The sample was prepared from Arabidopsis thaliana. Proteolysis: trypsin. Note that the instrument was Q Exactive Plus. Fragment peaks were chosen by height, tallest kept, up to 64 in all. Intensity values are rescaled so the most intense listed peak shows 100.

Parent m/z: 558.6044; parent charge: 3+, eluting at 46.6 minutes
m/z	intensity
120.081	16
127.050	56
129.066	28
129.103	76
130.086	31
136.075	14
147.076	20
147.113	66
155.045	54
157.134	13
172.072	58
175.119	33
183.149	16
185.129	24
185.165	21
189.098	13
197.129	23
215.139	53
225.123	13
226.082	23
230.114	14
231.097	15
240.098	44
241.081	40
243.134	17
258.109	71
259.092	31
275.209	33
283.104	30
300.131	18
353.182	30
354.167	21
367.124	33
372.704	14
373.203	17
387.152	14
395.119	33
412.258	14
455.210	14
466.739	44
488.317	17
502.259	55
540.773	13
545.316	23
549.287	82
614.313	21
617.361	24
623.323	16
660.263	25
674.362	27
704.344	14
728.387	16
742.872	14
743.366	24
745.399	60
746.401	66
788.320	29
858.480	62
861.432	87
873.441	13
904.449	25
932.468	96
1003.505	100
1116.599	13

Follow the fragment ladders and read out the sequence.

Given a precursor m/z of 558.6044 and a charge of 3+, the neutral mass equals 1672.791 Da.

The y series goes from the C-terminus, and its starting value is water plus a proton (19.018):
y1 147.113: +128.095 = K
y2 275.209: +128.096 = K
y4 488.317: +213.108 = a mass that would fit G + R, or N + V
y5 617.361: +129.044 = E
y6 746.401: +129.040 = E
y7 861.432: +115.031 = D
y8 932.468: +71.036 = A
y9 1003.505: +71.037 = A
y10 1116.599: +113.094 = L/I
Subtracting the last y ion from MH+: 557.20 = unidentified residues

Here is the b series, read from the N-terminus and starting from a proton (1.007):
b2 172.072: +171.065 = a mass that would fit G + N
b3 300.131: +128.059 = Q

From b 300.131, y 1116.599 and the neutral mass: 258.08 = a gap consistent with E + E

Partial sequence: (171.065 Da)Q(258.08 Da)LAADEE(213.108 Da)KK. I and L are not distinguished.

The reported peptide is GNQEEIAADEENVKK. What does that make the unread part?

171.065: GN, 171.064 by calculation
258.08: EE, 258.085 by calculation
213.108: NV, 213.111 by calculation
Its calculated mass is 1672.790 Da, and the precursor gives 1672.791.

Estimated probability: 0.99
Labelled peaks: 147.113 = y1, 275.209 = y2, 488.317 = y4, 617.361 = y5, 746.401 = y6, 861.432 = y7, 932.468 = y8, 466.739 = y8 2+, 1003.505 = y9, 502.259 = y9 2+, 1116.599 = y10, 623.323 = y11 2+, 172.072 = b2, 300.131 = b3, 129.103 = y1-H2O, 130.086 = y1-NH3, 728.387 = y6-H2O, 614.313 = y11-H2O 2+, 742.872 = y13-H2O 2+, 743.366 = y13-NH3 2+, 155.045 = b2-NH3, 283.104 = b3-NH3, 157.134 = IA-CO internal, 185.129 = IA internal, 215.139 = EI-CO internal, 225.123 = EI-H2O internal, 230.114 = QE-CO internal, 231.097 = EE-CO internal, 240.098 = QE-H2O internal, 241.081 = EE-H2O internal, 243.134 = EI internal, 258.109 = QE internal, 259.092 = EE internal, 387.152 = QEE internal